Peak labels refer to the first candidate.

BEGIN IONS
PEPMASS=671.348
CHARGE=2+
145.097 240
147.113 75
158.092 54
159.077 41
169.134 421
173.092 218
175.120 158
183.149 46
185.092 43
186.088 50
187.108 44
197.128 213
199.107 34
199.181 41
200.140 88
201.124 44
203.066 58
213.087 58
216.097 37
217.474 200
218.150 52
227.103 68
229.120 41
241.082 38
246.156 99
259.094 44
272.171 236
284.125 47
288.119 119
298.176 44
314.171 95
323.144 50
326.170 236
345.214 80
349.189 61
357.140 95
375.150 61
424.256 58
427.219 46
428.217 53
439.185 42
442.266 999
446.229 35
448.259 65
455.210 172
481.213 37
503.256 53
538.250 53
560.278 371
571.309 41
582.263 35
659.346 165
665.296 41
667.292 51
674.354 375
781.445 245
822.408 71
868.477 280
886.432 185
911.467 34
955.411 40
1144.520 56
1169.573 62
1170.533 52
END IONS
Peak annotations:
147.11 → y1
345.21 → y3
442.27 → y4
571.31 → y5
781.45 → y7
868.48 → y8
173.09 → b2
288.12 → b3
375.15 → b4
424.26 → y4-H2O
357.14 → b4-H2O
145.10 → a2
298.18 → int SPL
427.22 → int SPLE
Top hit: TADSVSPLEPPTK (0.99)
PTMs: none
Monoisotopic mass: 1340.6824 Da
Share of listed intensity explained: 35%
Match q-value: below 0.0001
Protein: Synergin gamma (SYNRG, Q9UMZ2)
Location: 575-587
Organism: Homo sapiens
Neutral mass: 1340.681 Da

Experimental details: Sample source (organism): Homo sapiens. Recorded for this sample: material: cells; extract: streptavidin pull-down of biotinylated proteins. Proteins were subjected to digestion with trypsin. These spectra were measured on Q Exactive HF. These are deconvoluted peaks, so an ion of higher charge, the precursor included, can appear at its 1+ m/z.